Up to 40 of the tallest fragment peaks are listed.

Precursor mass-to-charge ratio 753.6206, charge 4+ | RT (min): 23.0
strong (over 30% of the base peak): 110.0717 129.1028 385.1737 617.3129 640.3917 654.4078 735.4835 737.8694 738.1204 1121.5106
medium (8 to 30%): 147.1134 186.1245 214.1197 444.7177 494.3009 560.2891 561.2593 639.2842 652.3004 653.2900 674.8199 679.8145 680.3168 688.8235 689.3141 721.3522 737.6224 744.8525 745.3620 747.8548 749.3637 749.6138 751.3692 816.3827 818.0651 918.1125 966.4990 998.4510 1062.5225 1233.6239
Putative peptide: MKGDKPVFISNYHFDTTAAHVEM(+15.99)TGAK [probable]
PTMs: oxidation on M23
Chemical formula: C133H203N35O41S2
Calculated mass: 3010.4317 Da
Error: +7.2 ppm
Source protein: Tryptophanase (tnaA, Q729Z3)
Position in protein: 114-140
Species: Nitratidesulfovibrio vulgaris
Order not fixed by the main ion series: M1-K2, G3-K5, P6-I9, S10-Y12, F14-A19, E22-A26
Labelled peaks: 129.1028 = y_1-H2O; 110.0717 = imm. H; 737.8694 = p-CH4SO++++ M+1; 738.1204 = p-CH4SO++++ M+2; 737.6224 = p-CH4SO++++; 751.3692 = y_7; 1062.5225 = b_19++; 652.3004 = y_6; 749.3637 = p-NH3++++; 749.6138 = p-NH3++++ M+1; 818.0651 = y_22+++; 444.7177 = y_8++; 816.3827 = y_15++; 918.1125 = y_25+++; 998.4510 = y_18++; 560.2891 = b_5; 147.1134 = y_1; 747.8548 = y_14++; 966.4990 = y_10-CH4SO

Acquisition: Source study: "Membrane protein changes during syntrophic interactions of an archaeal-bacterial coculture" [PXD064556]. The study's record names Nitratidesulfovibrio vulgaris str. Hildenborough and Methanococcus maripaludis S2. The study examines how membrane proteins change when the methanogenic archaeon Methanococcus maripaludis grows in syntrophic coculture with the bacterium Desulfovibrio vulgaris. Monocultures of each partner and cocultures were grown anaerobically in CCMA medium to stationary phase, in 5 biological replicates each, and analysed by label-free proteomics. The protease used was trypsin. Precursors were fragmented using HCD; instrument: Orbitrap Exploris 480.